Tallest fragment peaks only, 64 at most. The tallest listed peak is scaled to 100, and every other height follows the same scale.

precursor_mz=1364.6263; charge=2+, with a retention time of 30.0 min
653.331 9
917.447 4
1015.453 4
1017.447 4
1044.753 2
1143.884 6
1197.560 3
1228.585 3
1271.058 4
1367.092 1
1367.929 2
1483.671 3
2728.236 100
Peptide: VDVNQGTTDVDSPTAAAAGGTM[+15.9949]N[+0.9840]YVTR
Confidence in the match: low, 55%
Observed mass: 2727.238 Da
Fragment ions: y5 at 653.331, y9 at 1015.453, y12 at 1228.585, b15-NH3 at 1483.671, precursor at 2728.236

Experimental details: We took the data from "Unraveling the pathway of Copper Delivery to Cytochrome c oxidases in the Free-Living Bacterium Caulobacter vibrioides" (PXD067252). The origin of the sample is Caulobacter vibrioides NA1000. For digestion, trypsin was used. The experiment used timsTOF Pro as its mass spectrometer.